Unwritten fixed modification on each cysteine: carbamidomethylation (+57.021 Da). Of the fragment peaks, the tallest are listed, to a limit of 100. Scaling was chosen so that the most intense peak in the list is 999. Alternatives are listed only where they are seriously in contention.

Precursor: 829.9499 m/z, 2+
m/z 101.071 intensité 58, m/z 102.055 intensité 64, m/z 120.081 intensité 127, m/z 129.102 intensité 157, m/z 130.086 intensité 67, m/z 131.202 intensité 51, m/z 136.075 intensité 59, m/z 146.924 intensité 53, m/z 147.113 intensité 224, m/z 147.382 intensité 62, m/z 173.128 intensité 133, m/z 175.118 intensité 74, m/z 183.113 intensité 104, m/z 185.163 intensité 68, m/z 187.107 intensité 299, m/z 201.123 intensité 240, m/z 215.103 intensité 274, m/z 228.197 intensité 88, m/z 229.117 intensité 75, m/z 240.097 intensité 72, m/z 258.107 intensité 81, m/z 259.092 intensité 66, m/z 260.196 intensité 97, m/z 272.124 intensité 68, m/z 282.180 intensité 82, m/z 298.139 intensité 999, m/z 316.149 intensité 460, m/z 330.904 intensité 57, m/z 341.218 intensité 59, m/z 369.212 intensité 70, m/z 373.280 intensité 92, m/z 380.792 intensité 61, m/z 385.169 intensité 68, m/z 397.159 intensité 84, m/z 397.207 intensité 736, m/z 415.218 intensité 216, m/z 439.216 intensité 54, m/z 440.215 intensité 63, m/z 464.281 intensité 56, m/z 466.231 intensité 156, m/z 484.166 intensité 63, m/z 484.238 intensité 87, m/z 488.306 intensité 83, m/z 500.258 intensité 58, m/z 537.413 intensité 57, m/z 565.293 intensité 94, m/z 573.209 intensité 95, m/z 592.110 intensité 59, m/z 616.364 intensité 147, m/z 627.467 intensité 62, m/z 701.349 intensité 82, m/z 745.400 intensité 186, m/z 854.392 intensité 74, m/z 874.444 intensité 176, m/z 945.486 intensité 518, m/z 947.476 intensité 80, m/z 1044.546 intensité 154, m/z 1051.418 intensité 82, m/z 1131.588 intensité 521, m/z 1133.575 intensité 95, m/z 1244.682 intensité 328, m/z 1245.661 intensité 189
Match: DVTVLSVAEEQDLLK [0.99]
PTMs: none; Chemical formula: C72H123N17O27; Share of listed intensity explained: 72%; Protein: Zinc finger protein 638 (ZNF638, Q14966); Species: Homo sapiens; Precursor neutral mass: 1657.885 Da
Fragment assignments:
  101.071 imm(Q)
  102.055 imm(E)
  129.102 y1-H2O
  130.086 y1-NH3
  147.113 y1
  173.128 int VT-CO
  183.113 int VT-H2O
  187.107 a2
  201.123 int VT
  215.103 b2
  229.117 int DL
  240.097 int EQ-H2O
  258.107 int EQ
  259.092 int EE
  260.196 y2
  298.139 b3-H2O
  316.149 b3
  373.280 y3
  397.207 b4-H2O
  415.218 b4
  488.306 y4
  616.364 y5
  745.400 y6
  874.444 y7
  945.486 y8
  1044.546 y9
  1131.588 y10
  1244.682 y11

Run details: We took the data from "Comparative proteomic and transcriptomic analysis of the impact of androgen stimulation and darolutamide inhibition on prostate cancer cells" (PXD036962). This one is from Homo sapiens. For digestion, trypsin was used. MS/MS on Q Exactive Plus, fragmentation by HCD.